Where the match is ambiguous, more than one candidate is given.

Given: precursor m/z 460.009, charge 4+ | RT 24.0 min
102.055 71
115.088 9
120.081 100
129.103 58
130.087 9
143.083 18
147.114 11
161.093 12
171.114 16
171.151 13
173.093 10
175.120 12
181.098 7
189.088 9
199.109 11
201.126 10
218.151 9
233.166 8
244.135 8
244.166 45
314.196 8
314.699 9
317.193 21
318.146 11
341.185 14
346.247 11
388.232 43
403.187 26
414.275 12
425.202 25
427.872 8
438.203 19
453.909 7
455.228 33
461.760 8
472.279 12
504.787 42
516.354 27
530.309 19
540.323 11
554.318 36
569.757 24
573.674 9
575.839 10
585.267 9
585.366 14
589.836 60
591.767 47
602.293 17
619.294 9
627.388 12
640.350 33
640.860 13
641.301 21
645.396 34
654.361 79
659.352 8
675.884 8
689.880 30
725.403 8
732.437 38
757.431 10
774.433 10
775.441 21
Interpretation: RVDLARPAEVAEAAAAAR
Certainty: 90%
Modifications: none
Matched intensity: 39%
Backbone bonds with an ion: 8 of 17
From protein: Phosphoenolpyruvate synthase (C3Y92_03290, A0A4P6HMJ4)
Residues: 177-194
Observed mass: 1836.007 Da
Residues whose order the peaks leave open: R1-E9
Peak labels:
  175.120 y1
  317.193 y3
  388.232 y4
  530.309 y6
  659.352 y7
  504.787 b9(2+)
  554.318 b10(2+)
  589.836 b11(2+)
  654.361 b12(2+)
  689.880 b13(2+)
  725.403 b14(2+)
  120.081 b2-NH3(2+)
  102.055 immonium E

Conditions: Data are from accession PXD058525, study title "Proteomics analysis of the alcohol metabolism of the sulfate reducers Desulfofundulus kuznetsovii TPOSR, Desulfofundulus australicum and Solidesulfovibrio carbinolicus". Sample details: material: cells; genotype: wild type; treatment: electron donor: ethanol; dose: 20 mM; medium: sulfate basal medium with cobalt and vitamin B12; time: mid-exponential phase. The enzyme used for digestion was trypsin. How were the spectra acquired? On Orbitrap Exploris 480, using HCD.